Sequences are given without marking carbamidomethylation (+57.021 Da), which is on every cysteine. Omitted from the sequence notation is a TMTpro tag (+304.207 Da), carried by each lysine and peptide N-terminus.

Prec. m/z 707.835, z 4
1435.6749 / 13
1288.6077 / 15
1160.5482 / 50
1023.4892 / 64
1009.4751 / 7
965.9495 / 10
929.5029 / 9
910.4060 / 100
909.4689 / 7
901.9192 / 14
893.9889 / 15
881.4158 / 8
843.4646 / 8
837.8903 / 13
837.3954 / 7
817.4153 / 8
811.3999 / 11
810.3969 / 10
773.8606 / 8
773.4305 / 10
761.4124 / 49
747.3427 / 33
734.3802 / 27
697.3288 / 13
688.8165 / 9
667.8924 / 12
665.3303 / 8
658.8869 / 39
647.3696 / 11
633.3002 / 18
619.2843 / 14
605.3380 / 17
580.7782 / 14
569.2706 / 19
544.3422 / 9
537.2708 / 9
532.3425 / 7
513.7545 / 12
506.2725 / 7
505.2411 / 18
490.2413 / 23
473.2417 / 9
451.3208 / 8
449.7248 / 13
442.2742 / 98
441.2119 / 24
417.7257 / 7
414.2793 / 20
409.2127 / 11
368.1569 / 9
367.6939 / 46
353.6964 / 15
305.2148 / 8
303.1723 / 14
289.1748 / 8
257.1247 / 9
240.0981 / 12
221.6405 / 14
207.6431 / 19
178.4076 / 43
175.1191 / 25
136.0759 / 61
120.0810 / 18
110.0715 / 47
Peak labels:
175.1191	y1
490.2413	y3
619.2843	y4
747.3427	y5
910.4060	y6
1023.4892	y7
1160.5482	y8
580.7782	y8++
1288.6077	y9
1435.6749	y10
442.2742	b1
221.6405	b1++
605.3380	b2
303.1723	b2++
734.3802	b3
367.6939	b3++
881.4158	b4
441.2119	b4++
1009.4751	b5
505.2411	b5++
569.2706	b6++
633.3002	b7++
697.3288	b8++
773.8606	y11-NH3++
837.3954	y12-H2O++
837.8903	y12-NH3++
901.9192	y13-NH3++
965.9495	y14-NH3++
817.4153	b4-CH4SO
688.8165	b8-NH3++
414.2793	a1
257.1247	int. QQ
110.0715	imm H
120.0810	imm F
136.0759	imm Y
305.2148	whole tag
Peptide candidates:
#1 HYEM(ox)QQQQFQHLYQEWER (99%)
Molecular formula: C120[13C]7H179N33[15N]2O37S
Intensity explained: 70%
Cleavages seen: 16 of 17
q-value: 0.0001
Protein match: YLP motif-containing protein 1 (YLPM1, P49750)
Protein positions: 440-457
Organism: Homo sapiens

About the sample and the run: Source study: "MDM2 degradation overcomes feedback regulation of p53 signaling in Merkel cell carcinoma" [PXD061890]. Source organism: Homo sapiens. Digest: trypsin. The mass spectrometer used was Orbitrap Fusion Lumos, with HCD as the fragmentation method.